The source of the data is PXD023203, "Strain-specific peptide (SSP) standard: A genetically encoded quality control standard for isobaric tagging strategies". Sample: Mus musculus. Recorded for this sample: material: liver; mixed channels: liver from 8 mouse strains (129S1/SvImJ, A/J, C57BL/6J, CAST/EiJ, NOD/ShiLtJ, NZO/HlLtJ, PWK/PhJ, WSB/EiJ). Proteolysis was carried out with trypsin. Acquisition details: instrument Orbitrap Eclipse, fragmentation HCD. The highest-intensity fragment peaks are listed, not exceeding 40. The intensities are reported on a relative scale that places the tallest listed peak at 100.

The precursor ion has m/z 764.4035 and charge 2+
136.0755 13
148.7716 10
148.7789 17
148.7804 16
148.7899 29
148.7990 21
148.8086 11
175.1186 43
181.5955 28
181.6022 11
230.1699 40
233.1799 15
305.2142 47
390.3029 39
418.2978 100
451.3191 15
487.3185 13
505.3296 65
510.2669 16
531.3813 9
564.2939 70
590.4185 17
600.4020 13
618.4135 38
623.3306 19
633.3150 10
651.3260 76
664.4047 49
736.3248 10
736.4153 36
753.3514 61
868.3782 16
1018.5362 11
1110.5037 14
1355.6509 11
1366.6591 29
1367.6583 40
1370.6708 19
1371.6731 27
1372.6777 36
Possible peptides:
#1 (+304.21)-LIEDNEYTAR	50%
#2 (+304.21)-IIEDNEYTAR	50%
I/L variants: identical fragment masses.
Precursor neutral mass: 1526.792 Da
Identified fragments (first sequence):
136.0755,Y immonium
175.1186,y1
305.2142,intact tag
390.3029,a1
418.2978,b1
510.2669,y4
531.3813,b2
736.3248,y6-17
753.3514,y6
868.3782,y7
1018.5362,b6
1110.5037,y9